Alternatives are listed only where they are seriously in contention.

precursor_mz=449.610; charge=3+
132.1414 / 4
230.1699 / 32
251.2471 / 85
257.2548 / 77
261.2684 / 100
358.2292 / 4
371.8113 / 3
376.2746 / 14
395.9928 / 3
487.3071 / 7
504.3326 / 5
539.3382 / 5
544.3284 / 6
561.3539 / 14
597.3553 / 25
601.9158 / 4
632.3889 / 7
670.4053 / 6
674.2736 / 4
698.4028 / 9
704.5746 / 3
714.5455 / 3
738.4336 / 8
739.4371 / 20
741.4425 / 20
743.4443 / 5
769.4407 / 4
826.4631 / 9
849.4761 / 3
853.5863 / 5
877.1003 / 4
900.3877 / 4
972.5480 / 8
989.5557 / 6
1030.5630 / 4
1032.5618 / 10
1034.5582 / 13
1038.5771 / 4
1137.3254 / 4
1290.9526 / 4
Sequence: (+229.16)-IRDTAGQK(+229.16) (0.99)
Molecular formula: C52[13C]8H105N15[15N]2O17
Theoretical neutral mass: 1345.8083 Da
Explained intensity: 24%
Measured neutral mass: 1345.808 Da
Order not fixed by the main ion series: I1-T4
Annotation: 230.1699 tag ion, 376.2746 y1, 487.3071 y2-NH3, 504.3326 y2, 544.3284 y3-NH3, 561.3539 y3, 597.3553 b3-NH3, 632.3889 y4, 698.4028 b4-NH3, 769.4407 b5-NH3, 826.4631 b6-NH3

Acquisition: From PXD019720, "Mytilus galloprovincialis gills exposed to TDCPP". Organism of origin: Mytilus galloprovincialis. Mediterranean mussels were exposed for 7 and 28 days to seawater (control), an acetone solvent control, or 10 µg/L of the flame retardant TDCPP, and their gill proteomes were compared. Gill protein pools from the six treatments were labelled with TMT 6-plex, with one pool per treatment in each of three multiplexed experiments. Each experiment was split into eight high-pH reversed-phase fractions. Recorded for this sample: run type: fraction series; material: gills; mixed conditions: control, solvent control (acetone) and TDCPP 10 µg/L at 7 and 28 days; extract: high pH reversed-phase peptide fraction; fraction: fraction 5. The digestion used trypsin. MS used: LTQ Orbitrap Elite.